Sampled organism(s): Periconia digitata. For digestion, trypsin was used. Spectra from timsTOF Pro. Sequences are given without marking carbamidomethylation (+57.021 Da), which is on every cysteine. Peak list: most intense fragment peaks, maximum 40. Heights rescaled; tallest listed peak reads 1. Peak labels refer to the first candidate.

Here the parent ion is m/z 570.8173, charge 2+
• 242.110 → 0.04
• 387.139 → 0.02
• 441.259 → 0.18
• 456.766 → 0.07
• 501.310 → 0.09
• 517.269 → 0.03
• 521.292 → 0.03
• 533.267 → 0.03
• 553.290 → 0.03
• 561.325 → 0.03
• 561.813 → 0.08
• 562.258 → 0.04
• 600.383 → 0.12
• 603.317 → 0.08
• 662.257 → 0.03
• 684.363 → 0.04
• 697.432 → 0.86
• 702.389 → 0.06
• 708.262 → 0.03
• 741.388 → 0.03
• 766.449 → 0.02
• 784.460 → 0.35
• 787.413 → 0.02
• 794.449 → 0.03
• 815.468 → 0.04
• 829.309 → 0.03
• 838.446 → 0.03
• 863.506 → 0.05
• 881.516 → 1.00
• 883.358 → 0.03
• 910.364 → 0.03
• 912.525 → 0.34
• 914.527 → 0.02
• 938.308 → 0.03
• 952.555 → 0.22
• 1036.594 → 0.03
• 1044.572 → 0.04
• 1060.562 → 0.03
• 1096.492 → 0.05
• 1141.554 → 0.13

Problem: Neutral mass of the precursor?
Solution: Applying (m/z − 1.00728) × 2 yields 1139.620 Da.

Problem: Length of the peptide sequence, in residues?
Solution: 11 residues long.

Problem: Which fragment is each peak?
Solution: 501.310 -> y(4), 600.383 -> y(5), 697.432 -> y(6), 784.460 -> y(7), 881.516 -> y(8), 441.259 -> y(8)++, 952.555 -> y(9), 766.449 -> y(7)-H2O, 863.506 -> y(8)-H2O, 1036.594 -> y(10)-NH3, 242.110 -> b(3)-H2O, 561.813 -> p-H2O++

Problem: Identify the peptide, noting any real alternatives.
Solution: STAPSPVLNVR
Confidence: secure

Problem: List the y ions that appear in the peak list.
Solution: y4, y5, y6, y7, y8 and y9.

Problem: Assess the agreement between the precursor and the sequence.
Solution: Calculated m/z 570.8222 implies an error of -8.6 ppm.